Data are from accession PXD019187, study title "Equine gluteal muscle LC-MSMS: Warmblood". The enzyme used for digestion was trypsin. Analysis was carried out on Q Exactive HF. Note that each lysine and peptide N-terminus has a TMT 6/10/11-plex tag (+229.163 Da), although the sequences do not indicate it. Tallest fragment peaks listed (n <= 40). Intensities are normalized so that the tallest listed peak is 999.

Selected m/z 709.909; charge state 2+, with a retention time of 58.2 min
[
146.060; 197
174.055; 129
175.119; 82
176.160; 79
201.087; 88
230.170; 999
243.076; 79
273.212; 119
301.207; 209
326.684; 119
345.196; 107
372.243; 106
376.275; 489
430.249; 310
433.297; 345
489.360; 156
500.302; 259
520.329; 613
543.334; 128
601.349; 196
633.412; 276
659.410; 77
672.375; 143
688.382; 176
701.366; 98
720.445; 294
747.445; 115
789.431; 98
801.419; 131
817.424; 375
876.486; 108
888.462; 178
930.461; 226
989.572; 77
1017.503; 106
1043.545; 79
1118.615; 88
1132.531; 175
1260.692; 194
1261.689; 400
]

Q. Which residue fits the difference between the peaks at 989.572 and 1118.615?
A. The observed gap, 129.043, agrees with the residue mass of glutamate (E), 129.043.

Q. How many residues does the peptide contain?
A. The peptide has 8 residues.

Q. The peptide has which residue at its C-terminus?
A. Lysine (K)

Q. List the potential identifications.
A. AEIEEELK (confident, 98%)

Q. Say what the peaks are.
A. 230.170 tag ion | 273.212 a(1) | 301.207 b(1) | 376.275 y(1) | 430.249 b(2) | 489.360 y(2) | 543.334 b(3) | 672.375 b(4) | 747.445 y(4) | 801.419 b(5) | 876.486 y(5) | 930.461 b(6) | 989.572 y(6) | 1043.545 b(7) | 1118.615 y(7)

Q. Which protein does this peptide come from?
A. BCL2 like 13 (BCL2L13, F6QLG3), residues 61 to 68 (shared; other genes: 1).